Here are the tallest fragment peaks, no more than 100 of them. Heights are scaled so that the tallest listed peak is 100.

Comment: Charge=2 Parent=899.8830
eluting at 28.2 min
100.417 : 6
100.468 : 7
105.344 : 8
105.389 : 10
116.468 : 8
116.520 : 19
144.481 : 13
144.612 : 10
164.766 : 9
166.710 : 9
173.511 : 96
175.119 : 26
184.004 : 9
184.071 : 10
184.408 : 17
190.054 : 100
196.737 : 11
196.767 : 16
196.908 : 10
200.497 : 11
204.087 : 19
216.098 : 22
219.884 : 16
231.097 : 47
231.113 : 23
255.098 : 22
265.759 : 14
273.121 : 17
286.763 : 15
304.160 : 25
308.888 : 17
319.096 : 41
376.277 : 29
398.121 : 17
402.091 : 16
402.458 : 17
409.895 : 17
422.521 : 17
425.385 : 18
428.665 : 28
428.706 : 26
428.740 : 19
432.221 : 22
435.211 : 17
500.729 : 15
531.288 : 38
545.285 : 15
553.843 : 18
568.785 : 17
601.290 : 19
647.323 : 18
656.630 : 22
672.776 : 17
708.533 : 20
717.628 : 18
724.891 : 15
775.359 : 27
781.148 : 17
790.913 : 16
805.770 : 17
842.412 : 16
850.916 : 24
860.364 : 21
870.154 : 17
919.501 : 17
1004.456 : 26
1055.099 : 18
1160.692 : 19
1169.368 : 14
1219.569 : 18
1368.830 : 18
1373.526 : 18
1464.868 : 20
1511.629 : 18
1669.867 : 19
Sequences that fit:
1. (+42.01)-M(+15.99)EFNNTTQEDVQER (0.99)
Mods: acetylation on the N-terminus and oxidation on M1
Chemical formula: C72H111N21O31S
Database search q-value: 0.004
Protein: Golgin subfamily B member 1 (GOLGB1, Q14789)
Residues: 40-53
Protein's organism: Homo sapiens
Precursor neutral mass: 1797.751 Da
Order taken from the database: F3-N4, N5-T6, T7-Q8, E9-D10
Fragment annotation:
175.12,y1
190.05,b1
255.10,b2-CH4SO
304.16,y2
319.10,b2
432.22,y3
531.29,y4
775.36,y6
1004.46,y8
1219.57,y10

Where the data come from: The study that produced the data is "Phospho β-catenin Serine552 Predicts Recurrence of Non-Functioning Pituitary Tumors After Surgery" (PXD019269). The sample under study is from Homo sapiens. Digestion enzyme: trypsin. Fragmentation was carried out by HCD, with LTQ Orbitrap as the instrument.